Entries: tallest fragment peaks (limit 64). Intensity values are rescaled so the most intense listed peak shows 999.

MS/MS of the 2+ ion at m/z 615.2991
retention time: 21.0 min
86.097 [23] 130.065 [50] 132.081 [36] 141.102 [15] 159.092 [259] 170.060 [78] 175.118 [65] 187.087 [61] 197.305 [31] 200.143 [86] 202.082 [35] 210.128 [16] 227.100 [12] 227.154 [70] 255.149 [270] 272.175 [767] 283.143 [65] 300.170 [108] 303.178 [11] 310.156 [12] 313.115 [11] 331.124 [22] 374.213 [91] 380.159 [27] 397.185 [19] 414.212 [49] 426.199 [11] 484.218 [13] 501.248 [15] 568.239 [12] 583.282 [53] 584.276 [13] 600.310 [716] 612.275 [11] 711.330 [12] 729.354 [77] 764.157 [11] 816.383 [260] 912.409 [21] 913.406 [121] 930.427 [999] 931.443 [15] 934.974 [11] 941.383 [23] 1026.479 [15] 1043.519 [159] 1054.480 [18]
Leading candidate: WINSEPEAQR (firm)
PTMs: none
Chemical formula: C53H80N16O18
Precursor error: -0.0 ppm
Source protein: Ankyrin repeat protein (SMACR_01268, A0A8S8ZSJ3)
Protein's organism: Sordaria macrospora
Order taken from the database: P6-E7
Ion assignments: y1 = 175.118, y2 = 303.178, y3 = 374.213, y5 = 600.310, y6 = 729.354, y7 = 816.383, y8 = 930.427, y9 = 1043.519, b2 = 300.170, b3 = 414.212, b4 = 501.248, y5-NH3 = 583.282, y6-H2O = 711.330, y8-H2O = 912.409, y8-NH3 = 913.406, y9-NH3 = 1026.479, b3-NH3 = 397.185, b4-NH3 = 484.218, b5-H2O = 612.275, a2 = 272.175, internal-NS = 202.082, internal-NSE-H2O = 313.115, internal-NSE = 331.124, internal-PEAQ = 426.199, immonium L/I = 86.097, immonium W = 159.092

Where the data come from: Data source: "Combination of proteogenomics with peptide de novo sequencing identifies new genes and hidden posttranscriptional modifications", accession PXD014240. The origin of the sample is Sordaria macrospora. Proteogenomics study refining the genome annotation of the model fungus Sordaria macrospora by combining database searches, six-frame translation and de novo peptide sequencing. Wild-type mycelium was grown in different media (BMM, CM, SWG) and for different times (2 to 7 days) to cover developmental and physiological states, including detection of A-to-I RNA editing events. Conditions of this sample: strain: R19027 (wild type); genotype: wild type; genome: PRJNA391581; material: mycelium; time: 7 days; medium: BMM liquid medium; method: trypsin digestion, pH 8. Enzyme: trypsin.